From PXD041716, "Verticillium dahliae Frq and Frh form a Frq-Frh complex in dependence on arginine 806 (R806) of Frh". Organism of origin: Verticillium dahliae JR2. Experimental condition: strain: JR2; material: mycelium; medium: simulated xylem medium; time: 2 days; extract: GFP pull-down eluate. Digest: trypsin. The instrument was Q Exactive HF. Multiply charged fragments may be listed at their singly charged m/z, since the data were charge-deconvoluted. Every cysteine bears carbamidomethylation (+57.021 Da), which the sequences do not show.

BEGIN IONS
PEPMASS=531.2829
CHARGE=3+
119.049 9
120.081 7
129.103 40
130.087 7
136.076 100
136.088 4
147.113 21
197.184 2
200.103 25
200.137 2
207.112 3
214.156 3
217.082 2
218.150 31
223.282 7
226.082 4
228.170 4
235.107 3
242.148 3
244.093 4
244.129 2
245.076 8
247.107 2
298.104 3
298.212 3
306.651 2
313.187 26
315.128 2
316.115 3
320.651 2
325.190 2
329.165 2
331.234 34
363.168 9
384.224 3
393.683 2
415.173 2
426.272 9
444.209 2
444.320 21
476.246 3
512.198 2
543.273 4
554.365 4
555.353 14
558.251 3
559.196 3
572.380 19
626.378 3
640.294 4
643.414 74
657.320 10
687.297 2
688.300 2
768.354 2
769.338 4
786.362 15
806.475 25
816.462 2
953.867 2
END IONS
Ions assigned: 147.113 y1 +K, 218.150 y2 +A, 331.234 y3 +L, 444.320 y4 +I, 572.380 y5 +Q, 643.414 y6 +A, 806.475 y7 +Y, 228.170 b2 +VK, 543.273 b5 +DEA, 657.320 b6 +N, 329.165 b6++, 786.362 b7 +E, 393.683 b7++, 129.103 y1-H2O, 130.087 y1-NH3, 555.353 y5-NH3, 325.190 b3-H2O, 640.294 b6-NH3, 320.651 b6-NH3++, 768.354 b7-H2O, 769.338 b7-NH3, 200.103 AQ internal, 207.112 YA-CO internal, 214.156 QI-CO internal, 217.082 DE-CO internal, 226.082 NE-H2O internal, 235.107 YA internal, 242.148 QI internal, 244.093 NE internal, 244.129 KD internal, 245.076 DE internal, 298.104 DEA-H2O internal, 298.212 ILA internal, 313.187 AQI internal, 315.128 EAN internal, 316.115 DEA internal, 363.168 YAQ internal, 426.272 AQIL internal, 444.209 KDEA internal, 136.076 imm. Y
Best candidate: VKDEANEYAQILAK 99%
Elemental formula: C70H114N18O24
Theoretical neutral mass: 1590.8253 Da
Precursor mass error: +1.0 ppm
Explained intensity: 89%
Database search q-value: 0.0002
Taxon: Verticillium dahliae